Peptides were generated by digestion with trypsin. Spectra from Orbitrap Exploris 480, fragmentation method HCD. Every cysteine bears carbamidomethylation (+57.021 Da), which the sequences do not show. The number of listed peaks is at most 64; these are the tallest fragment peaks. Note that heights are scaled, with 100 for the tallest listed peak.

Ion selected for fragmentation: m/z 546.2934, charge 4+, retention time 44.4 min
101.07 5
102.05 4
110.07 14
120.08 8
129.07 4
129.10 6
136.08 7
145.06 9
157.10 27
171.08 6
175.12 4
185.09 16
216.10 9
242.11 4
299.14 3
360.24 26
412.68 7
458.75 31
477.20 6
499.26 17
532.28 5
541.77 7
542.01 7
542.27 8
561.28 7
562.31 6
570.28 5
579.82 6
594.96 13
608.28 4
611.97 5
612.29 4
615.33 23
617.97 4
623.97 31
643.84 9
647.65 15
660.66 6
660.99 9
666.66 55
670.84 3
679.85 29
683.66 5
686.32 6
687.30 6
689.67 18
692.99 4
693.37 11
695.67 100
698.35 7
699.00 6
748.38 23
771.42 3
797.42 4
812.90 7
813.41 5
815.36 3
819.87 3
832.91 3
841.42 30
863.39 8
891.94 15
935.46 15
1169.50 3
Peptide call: KPTDGAAGVVYYTDKNVAGKK (0.90)
Modified residues: none
Chemical formula: C97H156N26O31
Calculated monoisotopic mass: 2181.1430 Da
Mass error: +0.7 ppm
Explained intensity: 10%
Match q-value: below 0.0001
Peaks accounted for: 562.31 (y10(2+)); 643.84 (y11(2+)); 693.37 (y12(2+)); 771.42 (y14(2+)); 499.26 (b5); 570.28 (b6); 698.35 (b8); 797.42 (b9); 129.10 (y1-H2O); 136.08 (Imm-Y)